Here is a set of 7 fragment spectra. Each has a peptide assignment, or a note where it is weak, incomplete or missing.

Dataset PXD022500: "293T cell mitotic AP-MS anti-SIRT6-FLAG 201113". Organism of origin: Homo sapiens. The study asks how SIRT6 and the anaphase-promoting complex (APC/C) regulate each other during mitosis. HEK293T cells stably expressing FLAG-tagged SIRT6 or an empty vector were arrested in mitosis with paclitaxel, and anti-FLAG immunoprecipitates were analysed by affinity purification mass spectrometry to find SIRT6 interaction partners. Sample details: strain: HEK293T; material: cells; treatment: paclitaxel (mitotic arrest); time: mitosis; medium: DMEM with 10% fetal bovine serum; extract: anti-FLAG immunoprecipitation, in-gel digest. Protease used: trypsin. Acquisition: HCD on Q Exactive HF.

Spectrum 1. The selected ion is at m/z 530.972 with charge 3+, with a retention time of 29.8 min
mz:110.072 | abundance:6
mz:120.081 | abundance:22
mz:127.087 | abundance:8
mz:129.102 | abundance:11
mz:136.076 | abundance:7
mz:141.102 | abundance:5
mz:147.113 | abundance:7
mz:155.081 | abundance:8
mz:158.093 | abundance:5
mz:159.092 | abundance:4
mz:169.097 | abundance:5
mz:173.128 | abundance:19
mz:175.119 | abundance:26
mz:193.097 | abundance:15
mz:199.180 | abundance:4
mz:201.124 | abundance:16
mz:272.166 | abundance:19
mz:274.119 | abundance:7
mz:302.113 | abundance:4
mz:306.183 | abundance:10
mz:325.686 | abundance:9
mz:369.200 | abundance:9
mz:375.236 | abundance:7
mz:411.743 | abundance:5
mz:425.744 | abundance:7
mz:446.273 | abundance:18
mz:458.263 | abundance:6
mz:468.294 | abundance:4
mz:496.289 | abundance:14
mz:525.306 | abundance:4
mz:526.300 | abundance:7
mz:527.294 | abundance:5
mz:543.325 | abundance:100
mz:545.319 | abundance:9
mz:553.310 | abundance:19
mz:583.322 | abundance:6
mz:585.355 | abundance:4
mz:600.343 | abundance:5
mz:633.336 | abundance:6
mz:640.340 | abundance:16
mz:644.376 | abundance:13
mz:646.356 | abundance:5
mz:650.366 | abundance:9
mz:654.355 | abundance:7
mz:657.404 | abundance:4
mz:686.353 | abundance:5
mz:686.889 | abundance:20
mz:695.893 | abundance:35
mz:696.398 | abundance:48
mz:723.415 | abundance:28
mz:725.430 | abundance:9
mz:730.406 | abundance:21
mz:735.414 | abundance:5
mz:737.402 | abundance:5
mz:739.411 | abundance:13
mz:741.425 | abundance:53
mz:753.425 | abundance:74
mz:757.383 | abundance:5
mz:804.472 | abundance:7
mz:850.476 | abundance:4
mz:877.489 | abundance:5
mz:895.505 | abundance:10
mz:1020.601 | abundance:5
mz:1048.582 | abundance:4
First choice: LSPR[+14.0157]IDGPPTPASLR
Confidence in the match: moderate
Competing matches: LSPRID[+14.0157]GPPTPASLR, very low
From protein: Pre-mRNA cleavage complex 2 protein Pcf11 (PCF11, O94913); Location: 776-790
Peak identities (top candidate): 127.087 = int. GP-CO | 141.102 = int. PA-CO | 155.081 = int. GP | 158.093 = y1-NH3 | 169.097 = int. PA | 173.128 = a2 | 175.119 = y1 | 201.124 = b2 | 272.166 = y5^2+ | 375.236 = y3 | 425.744 = b8^2+ | 446.273 = y4 | 468.294 = b4 | 496.289 = int. PR[+14.0157]ID | 526.300 = y5-NH3 | 543.325 = y5 | 553.310 = y11-H2O^2+ | 644.376 = y6 | 650.366 = int. PR[+14.0157]IDGP | 686.889 = y13-H2O^2+ | 695.893 = y13^2+ | 696.398 = b6 | 723.415 = y7-H2O | 725.430 = a7 | 730.406 = y14-H2O^2+ | 735.414 = b7-H2O | 739.411 = y14^2+ | 741.425 = y7 | 753.425 = b7 | 850.476 = b8 | 877.489 = y9-H2O | 895.505 = y9 | 1048.582 = b10

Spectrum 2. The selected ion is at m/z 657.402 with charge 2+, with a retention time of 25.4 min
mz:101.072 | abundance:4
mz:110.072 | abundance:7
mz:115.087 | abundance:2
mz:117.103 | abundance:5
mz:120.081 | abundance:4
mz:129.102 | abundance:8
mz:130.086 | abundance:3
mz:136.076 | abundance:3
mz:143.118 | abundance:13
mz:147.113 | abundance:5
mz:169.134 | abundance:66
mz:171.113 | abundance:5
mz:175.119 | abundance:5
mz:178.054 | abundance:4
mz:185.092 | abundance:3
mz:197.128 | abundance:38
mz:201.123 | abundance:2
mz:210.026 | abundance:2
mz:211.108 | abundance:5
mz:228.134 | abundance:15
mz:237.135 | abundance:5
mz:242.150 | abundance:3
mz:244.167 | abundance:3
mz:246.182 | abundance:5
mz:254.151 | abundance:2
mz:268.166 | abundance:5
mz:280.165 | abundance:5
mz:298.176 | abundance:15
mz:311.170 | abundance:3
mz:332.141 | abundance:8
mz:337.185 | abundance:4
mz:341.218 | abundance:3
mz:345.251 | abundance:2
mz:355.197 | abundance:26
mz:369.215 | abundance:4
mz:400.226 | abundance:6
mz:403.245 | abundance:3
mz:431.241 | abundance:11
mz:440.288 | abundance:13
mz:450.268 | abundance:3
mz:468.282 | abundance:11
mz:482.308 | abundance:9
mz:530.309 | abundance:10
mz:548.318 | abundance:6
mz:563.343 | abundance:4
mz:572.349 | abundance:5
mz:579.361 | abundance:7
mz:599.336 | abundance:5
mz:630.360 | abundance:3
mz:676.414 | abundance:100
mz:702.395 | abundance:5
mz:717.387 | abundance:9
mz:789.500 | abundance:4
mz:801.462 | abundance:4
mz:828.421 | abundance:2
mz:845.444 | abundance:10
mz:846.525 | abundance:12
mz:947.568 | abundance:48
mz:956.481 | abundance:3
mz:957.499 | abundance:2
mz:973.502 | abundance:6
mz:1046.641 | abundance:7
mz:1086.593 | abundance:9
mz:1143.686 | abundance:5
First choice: AVPVTGIPPHVVK
Confidence in the match: very high
Theoretical neutral mass: 1312.7867 Da; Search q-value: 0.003; From protein: Ras GTPase-activating protein-binding protein 1 (G3BP1, Q13283); Location: 264-276
Peak identities: 110.072 = imm H | 129.102 = y1-H2O | 130.086 = y1-NH3 | 143.118 = a2 | 147.113 = y1 | 169.134 = int. VP-CO | 171.113 = b2 | 197.128 = int. VP | 201.123 = int. VT | 237.135 = int. HV | 246.182 = y2 | 268.166 = b3 | 280.165 = int. PVT-H2O | 298.176 = int. PVT | 345.251 = y3 | 355.197 = int. PVTG | 369.215 = int. TGIP | 431.241 = int. PPHV | 440.288 = a5 | 450.268 = b5-H2O | 468.282 = b5 | 482.308 = y4 | 530.309 = int. PPHVV | 563.343 = y11-H2O^2+ | 572.349 = y11^2+ | 579.361 = y5 | 676.414 = y6 | 789.500 = y7 | 846.525 = y8 | 947.568 = y9 | 1046.641 = y10 | 1143.686 = y11

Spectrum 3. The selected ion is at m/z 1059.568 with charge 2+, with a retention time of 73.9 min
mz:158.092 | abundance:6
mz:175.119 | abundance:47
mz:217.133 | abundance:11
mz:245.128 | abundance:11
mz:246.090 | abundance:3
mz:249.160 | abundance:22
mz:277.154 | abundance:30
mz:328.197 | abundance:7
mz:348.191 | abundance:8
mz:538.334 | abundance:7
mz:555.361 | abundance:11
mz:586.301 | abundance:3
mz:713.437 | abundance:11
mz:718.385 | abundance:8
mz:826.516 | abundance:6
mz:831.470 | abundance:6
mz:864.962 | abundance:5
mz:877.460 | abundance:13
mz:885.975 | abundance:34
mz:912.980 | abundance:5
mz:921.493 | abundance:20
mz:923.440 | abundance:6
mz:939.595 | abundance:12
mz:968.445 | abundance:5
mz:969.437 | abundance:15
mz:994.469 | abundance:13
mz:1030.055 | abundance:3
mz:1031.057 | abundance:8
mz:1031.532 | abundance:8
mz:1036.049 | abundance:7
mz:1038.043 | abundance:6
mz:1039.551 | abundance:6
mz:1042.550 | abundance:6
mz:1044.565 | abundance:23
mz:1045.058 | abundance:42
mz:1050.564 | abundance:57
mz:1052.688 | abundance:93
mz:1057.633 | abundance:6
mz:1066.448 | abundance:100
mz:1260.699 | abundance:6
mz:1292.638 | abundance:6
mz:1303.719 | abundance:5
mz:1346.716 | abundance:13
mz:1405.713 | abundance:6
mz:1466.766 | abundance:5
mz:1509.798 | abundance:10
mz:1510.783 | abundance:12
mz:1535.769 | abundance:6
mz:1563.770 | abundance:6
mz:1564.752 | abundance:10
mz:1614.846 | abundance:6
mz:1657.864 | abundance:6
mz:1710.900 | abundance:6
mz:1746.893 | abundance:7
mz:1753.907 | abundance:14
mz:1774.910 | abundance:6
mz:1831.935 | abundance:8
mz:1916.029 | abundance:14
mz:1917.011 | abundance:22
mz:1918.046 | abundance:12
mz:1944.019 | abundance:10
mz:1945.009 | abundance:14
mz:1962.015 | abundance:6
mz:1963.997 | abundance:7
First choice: LYAPFYSSDILIASPLGLR with a sodium ion in place of a proton (+21.982 Da); the site is not settled
Confidence in the match: low
Peak identities: 158.092 = y1-NH3 | 175.119 = y1 | 217.133 = int. PF-CO | 245.128 = int. PF | 249.160 = a2 | 277.154 = b2 | 328.197 = y3-NH3 | 348.191 = b3 | 538.334 = y5-NH3 | 555.361 = y5 | 713.437 = y7 | 826.516 = y8 | 877.460 = y16-NH3^2+ | 885.975 = y16^2+ | 912.980 = y17-NH3^2+ | 921.493 = y17^2+ | 939.595 = y9 | 1050.564 = parent-H2O^2+ | 1052.688 = y10 | 1066.448 = b9 | 1292.638 = b11 | 1346.716 = y13-NH3 | 1405.713 = b12 | 1509.798 = y14-NH3 | 1535.769 = a14 | 1563.770 = b14 | 1753.907 = y16-NH3 | 1916.029 = a18 | 1944.019 = b18 | 1945.009 = b18 iso1

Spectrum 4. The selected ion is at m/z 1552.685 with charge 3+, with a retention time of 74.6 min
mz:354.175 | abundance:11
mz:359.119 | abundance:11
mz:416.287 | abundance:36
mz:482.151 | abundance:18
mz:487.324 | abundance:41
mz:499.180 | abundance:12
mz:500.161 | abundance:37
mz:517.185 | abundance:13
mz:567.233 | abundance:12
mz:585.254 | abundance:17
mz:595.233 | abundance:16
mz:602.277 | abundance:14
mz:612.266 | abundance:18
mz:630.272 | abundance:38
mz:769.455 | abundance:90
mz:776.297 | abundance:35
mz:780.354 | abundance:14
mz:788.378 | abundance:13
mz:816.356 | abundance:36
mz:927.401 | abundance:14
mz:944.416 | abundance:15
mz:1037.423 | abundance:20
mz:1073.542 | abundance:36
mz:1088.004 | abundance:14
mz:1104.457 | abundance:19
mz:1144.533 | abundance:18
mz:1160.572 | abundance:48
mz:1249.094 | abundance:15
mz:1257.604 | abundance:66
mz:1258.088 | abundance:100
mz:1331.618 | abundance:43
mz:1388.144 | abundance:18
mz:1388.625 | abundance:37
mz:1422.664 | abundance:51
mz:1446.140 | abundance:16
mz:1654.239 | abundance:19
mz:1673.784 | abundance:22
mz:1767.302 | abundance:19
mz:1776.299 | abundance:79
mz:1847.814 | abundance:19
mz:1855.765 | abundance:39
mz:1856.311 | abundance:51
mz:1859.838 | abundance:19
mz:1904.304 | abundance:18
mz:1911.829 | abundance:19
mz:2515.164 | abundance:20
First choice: NDETGLWQC[+57.0215]PFC[+57.0215]QQDN[+0.9840]FPELSEVWNHFDSGSC[+57.0215]PGQAIGVK selected as M+1
Confidence in the match: low
Competing matches: NDETGLWQC[+57.0215]PFC[+57.0215]QQ[+0.9840]DNFPELSEVWNHFDSGSC[+57.0215]PGQAIGVK selected as M+1, very low; NDETGLWQC[+57.0215]PFC[+57.0215]Q[+0.9840]QDNFPELSEVWNHFDSGSC[+57.0215]PGQAIGVK selected as M+1, very low; NDETGLWQC[+57.0215]PFC[+57.0215]QQDNFPELSEVWN[+0.9840]HFDSGSC[+57.0215]PGQAIGVK selected as M+1, very low
From protein: Transcription elongation factor SPT6 (SUPT6H, Q7KZ85); Location: 1190-1229
Peak identities (top candidate): 354.175 = int. PGQA | 359.119 = b3 | 416.287 = y4 | 487.324 = y5 | 499.180 = b5-H2O | 500.161 = b5-NH3 | 517.185 = b5 | 585.254 = int. WNHF | 602.277 = a6 | 612.266 = b6-H2O | 630.272 = b6 | 769.455 = y8 | 780.354 = y15^2+ | 816.356 = b7 | 927.401 = b8-NH3 | 944.416 = b8 | 1073.542 = y11 | 1088.004 = y20^2+ | 1104.457 = b9 | 1144.533 = y21^2+ | 1160.572 = y12 | 1249.094 = y23-NH3^2+ | 1257.604 = y23^2+ | 1388.625 = y25^2+ | 1422.664 = y14 | 1446.140 = y26^2+ | 1654.239 = y29^2+ | 1673.784 = y16 | 1767.302 = y31-H2O^2+ | 1776.299 = y31^2+ | 1847.814 = y32-NH3^2+ | 1856.311 = y32^2+ | 1859.838 = y17 | 1911.829 = y33-NH3^2+

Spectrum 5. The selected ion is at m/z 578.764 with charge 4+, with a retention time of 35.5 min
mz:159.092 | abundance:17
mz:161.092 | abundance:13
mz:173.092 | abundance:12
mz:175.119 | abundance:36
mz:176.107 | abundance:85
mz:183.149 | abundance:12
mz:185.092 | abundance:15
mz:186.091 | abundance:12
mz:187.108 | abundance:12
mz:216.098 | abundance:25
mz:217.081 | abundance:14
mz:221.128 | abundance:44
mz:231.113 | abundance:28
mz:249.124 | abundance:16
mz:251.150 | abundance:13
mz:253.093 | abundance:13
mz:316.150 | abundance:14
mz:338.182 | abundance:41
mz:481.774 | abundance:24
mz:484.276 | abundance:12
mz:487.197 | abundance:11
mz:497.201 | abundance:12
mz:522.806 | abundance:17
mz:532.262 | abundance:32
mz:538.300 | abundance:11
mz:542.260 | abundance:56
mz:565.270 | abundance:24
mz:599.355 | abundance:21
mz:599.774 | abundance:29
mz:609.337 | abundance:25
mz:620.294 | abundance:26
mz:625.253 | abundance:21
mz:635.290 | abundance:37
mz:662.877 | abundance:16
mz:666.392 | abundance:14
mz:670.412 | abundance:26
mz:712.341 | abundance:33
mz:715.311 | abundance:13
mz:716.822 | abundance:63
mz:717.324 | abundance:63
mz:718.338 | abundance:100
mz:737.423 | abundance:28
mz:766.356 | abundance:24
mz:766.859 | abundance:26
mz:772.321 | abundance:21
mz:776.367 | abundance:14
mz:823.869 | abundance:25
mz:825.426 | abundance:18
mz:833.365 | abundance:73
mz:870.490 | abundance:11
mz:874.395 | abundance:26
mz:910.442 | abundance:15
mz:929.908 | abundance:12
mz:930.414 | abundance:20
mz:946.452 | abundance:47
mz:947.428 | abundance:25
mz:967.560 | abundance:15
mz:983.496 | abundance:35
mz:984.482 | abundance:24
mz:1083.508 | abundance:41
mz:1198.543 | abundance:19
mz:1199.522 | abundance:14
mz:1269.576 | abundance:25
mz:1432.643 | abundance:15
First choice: FTTSQTDVYADHLDWH[+57.0215]YR
Confidence in the match: high
Theoretical neutral mass: 2311.0294 Da; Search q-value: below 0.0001; From protein: Pre-mRNA cleavage complex 2 protein Pcf11 (PCF11, O94913); Location: 1350-1367
Peak identities: 159.092 = imm W | 175.119 = y1 | 216.098 = int. SQ | 217.081 = int. TD | 221.128 = a2 | 231.113 = b2-H2O | 249.124 = b2 | 251.150 = int. HL | 253.093 = int. DH | 316.150 = int. TDV | 338.182 = y2 | 532.262 = y3 | 542.260 = y7^2+ | 599.774 = y8^2+ | 635.290 = y9^2+ | 716.822 = y10^2+ | 717.324 = y10^2+ iso1 | 718.338 = y4 | 766.356 = y11^2+ | 766.859 = y11^2+ iso1 | 823.869 = y12^2+ | 833.365 = y5 | 874.395 = y13^2+ | 929.908 = y14-NH3^2+ | 930.414 = y14-NH3^2+ iso1 | 946.452 = y6 | 1083.508 = y7 | 1198.543 = y8 | 1269.576 = y9 | 1432.643 = y10

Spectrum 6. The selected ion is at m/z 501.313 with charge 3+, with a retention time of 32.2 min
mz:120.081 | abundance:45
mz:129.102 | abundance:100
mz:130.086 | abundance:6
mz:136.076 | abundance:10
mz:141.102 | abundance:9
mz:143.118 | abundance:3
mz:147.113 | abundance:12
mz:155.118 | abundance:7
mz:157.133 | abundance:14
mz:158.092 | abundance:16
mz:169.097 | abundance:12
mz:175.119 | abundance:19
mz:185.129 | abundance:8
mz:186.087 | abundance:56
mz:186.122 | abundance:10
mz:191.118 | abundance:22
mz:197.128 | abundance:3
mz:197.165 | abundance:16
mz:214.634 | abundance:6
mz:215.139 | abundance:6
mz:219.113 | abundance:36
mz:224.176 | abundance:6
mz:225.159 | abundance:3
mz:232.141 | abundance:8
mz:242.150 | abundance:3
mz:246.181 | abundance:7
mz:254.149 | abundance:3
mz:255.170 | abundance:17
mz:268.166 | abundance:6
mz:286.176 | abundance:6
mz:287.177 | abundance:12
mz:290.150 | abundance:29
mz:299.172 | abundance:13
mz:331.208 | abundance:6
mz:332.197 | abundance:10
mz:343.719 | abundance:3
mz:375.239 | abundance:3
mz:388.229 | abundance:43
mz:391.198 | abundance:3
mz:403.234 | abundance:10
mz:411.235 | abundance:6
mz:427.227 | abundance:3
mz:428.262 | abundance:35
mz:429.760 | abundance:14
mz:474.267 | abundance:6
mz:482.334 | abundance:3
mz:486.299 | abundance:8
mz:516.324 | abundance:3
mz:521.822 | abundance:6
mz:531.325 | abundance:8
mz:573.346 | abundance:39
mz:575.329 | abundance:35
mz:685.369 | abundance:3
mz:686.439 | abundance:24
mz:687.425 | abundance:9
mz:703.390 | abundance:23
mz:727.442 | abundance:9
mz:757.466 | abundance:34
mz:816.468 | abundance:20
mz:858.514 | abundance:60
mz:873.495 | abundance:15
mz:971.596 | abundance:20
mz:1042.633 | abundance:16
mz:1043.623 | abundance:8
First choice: KIAFAITAIK[+57.0215]GVGR
Confidence in the match: high
Theoretical neutral mass: 1500.9140 Da; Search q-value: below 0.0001; From protein: Small ribosomal subunit protein uS13 (RPS18, P62269); Location: 25-38
Peak identities: 120.081 = imm F | 157.133 = int. IA-CO | 158.092 = y1-NH3 | 175.119 = y1 | 185.129 = int. IA | 191.118 = int. AF-CO | 197.128 = int. IT-H2O | 215.139 = int. IT | 219.113 = int. AF | 224.176 = b2-H2O | 225.159 = b2-NH3 | 232.141 = y2 | 268.166 = int. AIT-H2O | 286.176 = int. AIT | 287.177 = y5^2+ | 290.150 = int. AFA | 331.208 = y3 | 332.197 = int. IAF | 343.719 = y6^2+ | 388.229 = y4 | 403.234 = int. IAFA | 429.760 = y8^2+ | 486.299 = y9^2+ | 521.822 = y10^2+ | 531.325 = b5 | 573.346 = y5 | 686.439 = y6 | 687.425 = y13^2+ | 727.442 = b7-H2O | 757.466 = y7 | 858.514 = y8 | 971.596 = y9 | 1042.633 = y10

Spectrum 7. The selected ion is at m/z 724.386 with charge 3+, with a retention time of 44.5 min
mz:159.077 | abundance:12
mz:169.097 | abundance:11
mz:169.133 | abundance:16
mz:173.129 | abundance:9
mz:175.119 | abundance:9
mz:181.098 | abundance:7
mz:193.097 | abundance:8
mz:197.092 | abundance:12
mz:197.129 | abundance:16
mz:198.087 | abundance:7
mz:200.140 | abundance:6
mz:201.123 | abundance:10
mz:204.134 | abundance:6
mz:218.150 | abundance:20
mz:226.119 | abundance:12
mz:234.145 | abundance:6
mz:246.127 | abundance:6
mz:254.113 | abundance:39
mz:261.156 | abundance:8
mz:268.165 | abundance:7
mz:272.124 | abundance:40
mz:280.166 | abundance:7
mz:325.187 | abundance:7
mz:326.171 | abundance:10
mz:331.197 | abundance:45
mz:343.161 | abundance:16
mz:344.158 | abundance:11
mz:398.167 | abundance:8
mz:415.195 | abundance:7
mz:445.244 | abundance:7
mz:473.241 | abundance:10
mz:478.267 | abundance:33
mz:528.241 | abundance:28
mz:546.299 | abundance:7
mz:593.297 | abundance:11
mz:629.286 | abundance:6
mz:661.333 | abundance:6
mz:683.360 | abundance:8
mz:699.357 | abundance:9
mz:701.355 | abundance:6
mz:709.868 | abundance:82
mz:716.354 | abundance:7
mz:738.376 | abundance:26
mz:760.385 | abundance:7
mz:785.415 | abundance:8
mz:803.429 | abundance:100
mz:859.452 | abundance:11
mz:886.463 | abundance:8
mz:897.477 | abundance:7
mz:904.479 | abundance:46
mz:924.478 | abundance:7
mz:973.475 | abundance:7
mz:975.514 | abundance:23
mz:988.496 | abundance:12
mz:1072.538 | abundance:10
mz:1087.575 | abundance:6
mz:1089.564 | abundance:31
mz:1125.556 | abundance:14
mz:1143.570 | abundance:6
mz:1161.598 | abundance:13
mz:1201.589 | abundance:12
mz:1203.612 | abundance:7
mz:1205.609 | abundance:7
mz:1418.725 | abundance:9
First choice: [+57.0215]-APVLSIDPPVHEVEQGIDAK
Confidence in the match: very low
Peak identities: 200.140 = y2-H2O | 201.123 = y2-NH3 | 218.150 = y2 | 226.119 = b2 | 325.187 = b3 | 326.171 = int. IDP | 701.355 = y13-NH3^2+ | 709.868 = y13^2+ | 760.385 = y7 | 859.452 = y8 | 988.496 = y9 | 1125.556 = y10 | 1418.725 = y13